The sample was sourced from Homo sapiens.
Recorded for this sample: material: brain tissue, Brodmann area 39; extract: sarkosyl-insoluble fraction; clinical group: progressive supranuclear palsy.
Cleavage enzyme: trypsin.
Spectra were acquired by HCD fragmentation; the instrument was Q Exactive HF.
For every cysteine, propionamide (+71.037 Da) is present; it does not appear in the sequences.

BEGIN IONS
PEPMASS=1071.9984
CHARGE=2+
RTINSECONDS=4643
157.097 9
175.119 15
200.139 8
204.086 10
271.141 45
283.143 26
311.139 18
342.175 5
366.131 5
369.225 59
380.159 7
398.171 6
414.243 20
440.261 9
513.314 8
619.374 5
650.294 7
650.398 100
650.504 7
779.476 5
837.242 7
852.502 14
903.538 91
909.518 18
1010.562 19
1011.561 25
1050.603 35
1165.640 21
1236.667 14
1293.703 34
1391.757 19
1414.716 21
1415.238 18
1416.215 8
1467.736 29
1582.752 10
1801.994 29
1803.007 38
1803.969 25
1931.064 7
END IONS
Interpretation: YFSYDCGADFPGVPLAPPR - near certain
Modifications: only the fixed ones; Elemental formula: C100H139N23O28S; Theoretical neutral mass: 2141.9881 Da; Error: -2.7 ppm; Bonds covered: 13 of 18; Observed mass: 2141.982 Da
Peak identities: 175.119 [y1], 283.143 [a2], 311.139 [b2], 366.131 [int. SYD], 369.225 [y3], 380.159 [b3-H2O], 398.171 [b3], 440.261 [y4], 650.398 [y6], 903.538 [y9], 1050.603 [y10], 1165.640 [y11], 1236.667 [y12], 1293.703 [y13], 1467.736 [y14], 1582.752 [y15]
Apparently also in the isolation window: GVNIGGAGSYIYEKPLAEGPQVTGPIEVPAAR (3+, m/z 1070.90): 157.097 [b2], 271.141 [b3], 414.243 [y4], 513.314 [y5], 909.518 [y9], 1010.562 [y10], 1391.757 [y14]